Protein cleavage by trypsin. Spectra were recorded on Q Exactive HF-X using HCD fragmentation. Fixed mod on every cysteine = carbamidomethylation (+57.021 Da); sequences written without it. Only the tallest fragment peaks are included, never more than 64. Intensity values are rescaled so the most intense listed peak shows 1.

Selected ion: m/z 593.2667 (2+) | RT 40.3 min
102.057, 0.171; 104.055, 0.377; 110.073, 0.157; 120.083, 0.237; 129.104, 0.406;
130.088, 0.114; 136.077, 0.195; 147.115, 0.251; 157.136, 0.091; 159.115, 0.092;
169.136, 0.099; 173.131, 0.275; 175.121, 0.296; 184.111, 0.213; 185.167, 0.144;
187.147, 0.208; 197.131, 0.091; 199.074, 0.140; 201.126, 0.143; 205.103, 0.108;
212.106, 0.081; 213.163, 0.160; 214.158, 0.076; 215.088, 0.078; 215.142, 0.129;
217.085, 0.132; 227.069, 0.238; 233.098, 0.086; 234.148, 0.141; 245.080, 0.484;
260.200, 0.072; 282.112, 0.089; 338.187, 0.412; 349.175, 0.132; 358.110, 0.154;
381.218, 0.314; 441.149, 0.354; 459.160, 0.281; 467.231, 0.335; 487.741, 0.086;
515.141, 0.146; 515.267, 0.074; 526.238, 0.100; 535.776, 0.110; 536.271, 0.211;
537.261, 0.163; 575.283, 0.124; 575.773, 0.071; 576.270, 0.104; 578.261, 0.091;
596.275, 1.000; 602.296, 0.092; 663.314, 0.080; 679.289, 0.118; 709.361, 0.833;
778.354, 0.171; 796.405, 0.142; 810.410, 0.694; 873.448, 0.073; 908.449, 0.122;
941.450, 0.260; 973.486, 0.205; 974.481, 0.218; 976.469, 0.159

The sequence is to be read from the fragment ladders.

The neutral mass calculated from the precursor m/z 593.2667 and charge 2+ is 1184.519 Da.

y-ion series, C-terminus onward, starting at 19.018 (water plus a proton):
y1 175.121: +156.103 = R
y2 338.187: +163.066 = Y
y3 467.231: +129.044 = E
y4 596.275: +129.044 = E
y5 709.361: +113.086 = L/I
y6 810.410: +101.049 = T
y7 941.450: +131.040 = M
Subtracting the last y ion from MH+: 244.08 = tentatively D + E, or M(+15.99) + P, order unknown

That gives <244.08>MTLEEYR; these steps do not settle the rest. Read L as L or I.

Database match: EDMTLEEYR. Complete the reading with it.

The gap of 244.08 is ED, calculated 244.070.
The peptide's calculated mass is 1184.502 Da.

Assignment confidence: high
Peaks accounted for: 596.275 y4; 709.361 y5; 810.410 y6; 245.080 b2; 338.187 y2; 104.055 immonium M; 467.231 y3; 175.121 y1; 459.160 b4-H2O; 941.450 y7; 227.069 b2-H2O; 187.147 TL-CO internal; 136.077 immonium Y; 102.057 a1; 358.110 b3-H2O; 217.085 a2; 215.142 TL internal; 205.103 MT-CO internal; 578.261 y4-H2O; 197.131 TL-H2O internal; 233.098 MT internal; 215.088 MT-H2O internal